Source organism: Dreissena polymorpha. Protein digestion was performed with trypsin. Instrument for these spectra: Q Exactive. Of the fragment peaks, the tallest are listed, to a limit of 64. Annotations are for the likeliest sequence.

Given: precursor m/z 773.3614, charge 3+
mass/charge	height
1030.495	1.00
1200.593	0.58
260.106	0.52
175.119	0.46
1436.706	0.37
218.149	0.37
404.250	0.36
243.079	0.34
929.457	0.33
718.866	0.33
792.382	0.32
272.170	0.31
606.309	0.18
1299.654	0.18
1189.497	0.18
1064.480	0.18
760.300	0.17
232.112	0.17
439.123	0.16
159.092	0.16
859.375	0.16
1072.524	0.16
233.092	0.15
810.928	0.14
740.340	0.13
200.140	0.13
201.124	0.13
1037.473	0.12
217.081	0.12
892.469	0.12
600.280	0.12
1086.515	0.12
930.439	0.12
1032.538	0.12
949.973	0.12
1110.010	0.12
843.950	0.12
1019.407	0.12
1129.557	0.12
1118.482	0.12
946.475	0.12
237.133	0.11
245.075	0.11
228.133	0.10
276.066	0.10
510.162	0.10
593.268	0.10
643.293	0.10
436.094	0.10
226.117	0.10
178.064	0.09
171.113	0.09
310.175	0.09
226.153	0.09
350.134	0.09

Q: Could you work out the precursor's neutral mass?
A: (m/z − 1.00728) × 3 = 2317.062 Da.

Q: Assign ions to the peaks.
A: y2 (218.149) | y4 (404.250) | y6 (606.309) | y7 (792.382) | y8 (929.457) | y9 (1030.495) | y10 (1129.557) | y11 (1200.593) | y12 (1299.654) | y13 (1436.706) | y13^2 (718.866) | y15^2 (810.928) | y16^2 (892.469) | y17^2 (949.973) | y19^2 (1110.010) | y19^3 (740.340) | b2 (260.106) | b8 (1019.407) | b9 (1118.482) | b10 (1189.497) | y2-H2O (200.140) | y2-NH3 (201.124) | a2 (232.112) | internal-VA (171.113) | internal-HV (237.133) | internal-C(+57.02)D (276.066) | internal-DYA (350.134) | internal-C(+57.02)C(+57.02)D (436.094) | internal-C(+57.02)DYA (510.162) | imm W (159.092)

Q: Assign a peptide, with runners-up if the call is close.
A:
  VC(+57.02)C(+57.02)DYALHVAVTHWSDSVAK | secure, 99%